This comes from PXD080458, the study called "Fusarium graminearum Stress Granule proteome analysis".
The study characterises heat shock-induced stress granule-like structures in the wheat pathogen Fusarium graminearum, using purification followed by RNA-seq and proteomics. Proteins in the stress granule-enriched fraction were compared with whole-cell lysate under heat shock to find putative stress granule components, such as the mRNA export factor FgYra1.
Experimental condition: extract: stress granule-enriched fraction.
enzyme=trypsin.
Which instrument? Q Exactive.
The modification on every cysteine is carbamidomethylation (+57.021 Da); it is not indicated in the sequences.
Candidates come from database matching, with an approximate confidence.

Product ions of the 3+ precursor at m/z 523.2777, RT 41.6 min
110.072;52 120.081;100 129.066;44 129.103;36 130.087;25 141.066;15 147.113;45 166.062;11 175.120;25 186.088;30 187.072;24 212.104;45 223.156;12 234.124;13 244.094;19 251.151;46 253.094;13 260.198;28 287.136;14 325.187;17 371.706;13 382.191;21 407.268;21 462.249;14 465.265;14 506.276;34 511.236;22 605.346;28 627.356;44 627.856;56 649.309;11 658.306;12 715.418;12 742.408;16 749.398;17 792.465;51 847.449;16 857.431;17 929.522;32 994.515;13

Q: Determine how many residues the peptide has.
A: Length: 16 residues.

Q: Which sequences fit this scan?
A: AGGEPNLHGAASVFLK - very strong, 99%

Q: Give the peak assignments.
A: 110.07 = imm. H, 120.08 = imm. F, 129.07 = b2, 129.10 = y1-H2O, 130.09 = y1-NH3, 147.11 = y1, 186.09 = b3, 187.07 = int GE, 212.10 = int PN, 223.16 = int LH-CO, 244.09 = int GGE, 251.15 = int LH, 260.20 = y2, 287.14 = int GAAS, 325.19 = int PNL, 407.27 = y3, 462.25 = int PNLH, 465.27 = y9 2+, 627.36 = y12 2+, 627.86 = y12 2+ isotope, 792.47 = y8, 929.52 = y9

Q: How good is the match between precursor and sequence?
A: Theory gives m/z 523.2791; the error is then -2.7 ppm.